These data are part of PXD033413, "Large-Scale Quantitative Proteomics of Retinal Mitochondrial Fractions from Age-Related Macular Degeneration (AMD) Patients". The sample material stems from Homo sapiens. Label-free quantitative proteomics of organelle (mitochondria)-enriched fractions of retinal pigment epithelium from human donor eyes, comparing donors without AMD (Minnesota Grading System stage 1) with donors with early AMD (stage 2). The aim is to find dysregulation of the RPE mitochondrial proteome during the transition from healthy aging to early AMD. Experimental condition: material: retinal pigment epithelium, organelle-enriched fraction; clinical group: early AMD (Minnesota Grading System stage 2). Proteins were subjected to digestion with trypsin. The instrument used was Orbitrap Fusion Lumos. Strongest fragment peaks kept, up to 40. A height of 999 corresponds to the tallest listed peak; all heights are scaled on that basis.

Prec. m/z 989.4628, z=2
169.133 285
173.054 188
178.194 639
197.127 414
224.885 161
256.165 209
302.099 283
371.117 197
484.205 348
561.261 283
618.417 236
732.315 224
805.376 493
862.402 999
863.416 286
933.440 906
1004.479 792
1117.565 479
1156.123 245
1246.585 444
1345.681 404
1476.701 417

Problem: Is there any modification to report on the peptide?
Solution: Yes. What should be reported: deamidation on N1.

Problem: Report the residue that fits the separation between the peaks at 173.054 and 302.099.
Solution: The difference is 129.045, which corresponds to glutamate (E), residue mass 129.043.

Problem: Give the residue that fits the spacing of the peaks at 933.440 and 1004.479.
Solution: Gap 71.039: alanine (A), residue mass 71.037.

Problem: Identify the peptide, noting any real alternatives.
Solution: N(+0.98)GESIMVELAAGPFGNNEK - 98%

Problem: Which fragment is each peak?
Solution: 561.26 (y5+) | 805.38 (y7+ +PF) | 862.40 (y8+ +G) | 933.44 (y9+ +A) | 1004.48 (y10+ +A) | 1117.57 (y11+ +L) | 1246.59 (y12+ +E) | 1345.68 (y13+ +V) | 1476.70 (y14+ +M) | 173.05 (b2+ +N(+0.98)G) | 302.10 (b3+ +E) | 732.32 (b7+) | 371.12 (b4-H2O+) | 484.21 (b5-H2O+) | 256.17 (internal LAA)

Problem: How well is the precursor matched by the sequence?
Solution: Theoretical m/z 989.4648; mass error -2.0 ppm.

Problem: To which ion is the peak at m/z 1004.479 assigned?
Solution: At m/z 1004.479 the ion is y10+, which denotes the last 10 residues (AAGPFGNNEK), charge 1+.